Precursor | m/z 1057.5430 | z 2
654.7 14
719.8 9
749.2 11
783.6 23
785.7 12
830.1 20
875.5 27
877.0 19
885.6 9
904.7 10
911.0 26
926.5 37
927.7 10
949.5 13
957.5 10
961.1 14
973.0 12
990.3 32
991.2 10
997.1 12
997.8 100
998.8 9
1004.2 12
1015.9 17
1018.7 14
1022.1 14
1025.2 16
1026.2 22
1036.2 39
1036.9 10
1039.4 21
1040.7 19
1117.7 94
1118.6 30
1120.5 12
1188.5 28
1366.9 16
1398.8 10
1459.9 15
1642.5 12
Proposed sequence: [+229.1629]-QLALEAAAPAAEGGAGAAASGM
Reliability: low, 60%
Alternative assignments: something else - low, 40%
Observed mass: 2113.071 Da
Interpreted peaks: 949.5 [y(12)] | 1117.7 [y(14)] | 1188.5 [y(15)] | 1459.9 [y(18)] | 926.5 [b(7)] | 997.8 [b(8)] | 927.7 [b(7) M+1] | 998.8 [b(8) M+1] | 1118.6 [y(14) M+1]

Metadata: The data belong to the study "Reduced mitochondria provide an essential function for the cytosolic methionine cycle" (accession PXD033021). The sample comes from Paratrimastix pyriformis. Conditions of this sample: material: cells; tmt channels: differential centrifugation subcellular fractions (LOPIT). Protease used: trypsin. Mass spectrometer: Orbitrap Fusion. Fragmentation method: CID. MS2 resolution: low (0.5 m/z tolerance).